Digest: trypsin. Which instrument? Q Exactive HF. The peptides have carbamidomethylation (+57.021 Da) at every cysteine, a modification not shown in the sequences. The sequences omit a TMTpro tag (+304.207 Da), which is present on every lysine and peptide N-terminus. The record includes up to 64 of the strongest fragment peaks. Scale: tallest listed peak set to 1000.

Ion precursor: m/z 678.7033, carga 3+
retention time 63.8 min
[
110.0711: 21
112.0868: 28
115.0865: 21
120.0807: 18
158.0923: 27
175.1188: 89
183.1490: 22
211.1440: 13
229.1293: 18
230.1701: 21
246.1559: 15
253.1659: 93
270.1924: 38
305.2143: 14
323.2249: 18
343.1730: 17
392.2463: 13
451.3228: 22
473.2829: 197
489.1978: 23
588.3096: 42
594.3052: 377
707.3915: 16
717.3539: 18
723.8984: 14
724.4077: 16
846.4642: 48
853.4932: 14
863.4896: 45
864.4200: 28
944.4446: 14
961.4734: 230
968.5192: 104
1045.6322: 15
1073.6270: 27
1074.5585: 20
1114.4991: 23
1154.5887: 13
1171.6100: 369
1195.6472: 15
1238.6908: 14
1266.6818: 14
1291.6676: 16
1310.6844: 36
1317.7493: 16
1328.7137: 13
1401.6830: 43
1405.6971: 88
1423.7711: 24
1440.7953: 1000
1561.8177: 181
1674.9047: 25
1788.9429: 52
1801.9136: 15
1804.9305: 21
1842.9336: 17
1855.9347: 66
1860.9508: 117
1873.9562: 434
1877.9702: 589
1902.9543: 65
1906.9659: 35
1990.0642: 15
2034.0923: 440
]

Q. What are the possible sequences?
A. SSDIRPLPFEDLNAR, 0.99

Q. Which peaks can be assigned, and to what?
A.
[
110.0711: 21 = n/a
112.0868: 28 = imm R-NH3
115.0865: 21 = n/a
120.0807: 18 = imm F
158.0923: 27 = y1-NH3+
175.1188: 89 = y1+
183.1490: 22 = internal PL-CO
211.1440: 13 = internal PL
229.1293: 18 = y2-NH3+
230.1701: 21 = n/a
246.1559: 15 = y2+
253.1659: 93 = n/a
270.1924: 38 = internal IR
305.2143: 14 = whole tag
323.2249: 18 = n/a
343.1730: 17 = y3-NH3+
392.2463: 13 = b1+
451.3228: 22 = n/a
473.2829: 197 = y4+
489.1978: 23 = internal PFED
588.3096: 42 = y5+
594.3052: 377 = b3+
707.3915: 16 = b4+
717.3539: 18 = y6+
723.8984: 14 = b10++
724.4077: 16 = n/a
846.4642: 48 = b5-NH3+
853.4932: 14 = n/a
863.4896: 45 = b5+
864.4200: 28 = y7+
944.4446: 14 = y8-NH3+
961.4734: 230 = y8+
968.5192: 104 = n/a
1045.6322: 15 = a7+
1073.6270: 27 = b7+
1074.5585: 20 = y9+
1114.4991: 23 = n/a
1154.5887: 13 = y10-NH3+
1171.6100: 369 = y10+
1195.6472: 15 = n/a
1238.6908: 14 = n/a
1266.6818: 14 = n/a
1291.6676: 16 = n/a
1310.6844: 36 = y11-NH3+
1317.7493: 16 = b9+
1328.7137: 13 = n/a
1401.6830: 43 = n/a
1405.6971: 88 = n/a
1423.7711: 24 = y12-NH3+
1440.7953: 1000 = y12+
1561.8177: 181 = b11+
1674.9047: 25 = b12+
1788.9429: 52 = b13+
1801.9136: 15 = n/a
1804.9305: 21 = n/a
1842.9336: 17 = n/a
1855.9347: 66 = n/a
1860.9508: 117 = n/a
1873.9562: 434 = n/a
1877.9702: 589 = n/a
1902.9543: 65 = n/a
1906.9659: 35 = n/a
1990.0642: 15 = n/a
2034.0923: 440 = precursor+
]

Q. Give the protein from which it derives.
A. Sprouty-related protein with EVH-1 domain 1 (Spred1, A6HP93), residues 171 to 185.

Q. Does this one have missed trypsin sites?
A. No site was missed.